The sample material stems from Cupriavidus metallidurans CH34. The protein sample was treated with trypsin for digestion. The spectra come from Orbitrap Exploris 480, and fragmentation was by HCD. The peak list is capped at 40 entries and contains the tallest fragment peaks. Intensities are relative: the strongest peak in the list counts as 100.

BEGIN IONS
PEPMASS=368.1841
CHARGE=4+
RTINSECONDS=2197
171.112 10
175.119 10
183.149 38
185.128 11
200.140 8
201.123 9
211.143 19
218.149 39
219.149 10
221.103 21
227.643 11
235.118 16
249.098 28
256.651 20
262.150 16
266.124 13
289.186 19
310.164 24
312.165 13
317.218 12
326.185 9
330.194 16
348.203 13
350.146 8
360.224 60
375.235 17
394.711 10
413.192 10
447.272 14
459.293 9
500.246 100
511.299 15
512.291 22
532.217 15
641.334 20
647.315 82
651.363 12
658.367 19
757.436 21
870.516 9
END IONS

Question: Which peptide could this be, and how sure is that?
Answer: QHTTDFVEHISR
Confidence: 99%

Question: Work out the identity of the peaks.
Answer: b2-NH3 249.098, y4 512.291, y5 641.334, y4^2 256.651, y3 375.235, y2 262.150, y5-H2O^2 312.165, b2 266.124, y1 175.119, b3-NH3 350.146

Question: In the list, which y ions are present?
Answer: y1, y2, y3, y4 and y5.

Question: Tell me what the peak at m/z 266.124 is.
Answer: The peak at m/z 266.124 is b2: the first 2 residues (QH), charge 1+.

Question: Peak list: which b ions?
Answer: b2.

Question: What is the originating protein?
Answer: HTH cro/C1-type domain-containing protein (Rmet_2163, Q1LLD4), residues 207 to 218.